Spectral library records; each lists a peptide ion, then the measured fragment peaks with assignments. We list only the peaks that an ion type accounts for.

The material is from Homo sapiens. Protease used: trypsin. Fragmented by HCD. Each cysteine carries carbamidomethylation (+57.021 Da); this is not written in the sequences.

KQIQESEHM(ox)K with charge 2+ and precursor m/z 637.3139
110.071,"7" (imm(H))
129.102,"74" (y1-H2O)
239.149,"12" (b2-H2O)
240.133,"22" (b2-NH3)
257.159,"10" (b2)
294.146,"21" (y2)
370.245,"11" (b3)
431.206,"7" (y3)
490.745,"10" (b8^2)
564.259,"24" (b9^2)
573.263,"21" (y9^2)
605.312,"100" (prec-CH4SO^2)
628.303,"10" (prec-H2O^2)
628.800,"11" (prec-NH3^2)
647.274,"8" (y5)
712.319,"8" (y6-CH4SO)
776.323,"10" (y6)
904.384,"9" (y7)
953.461,"31" (y8-CH4SO)
980.469,"22" (b8)
1017.463,"35" (y8)
1145.526,"12" (y9)
Confidence: 99%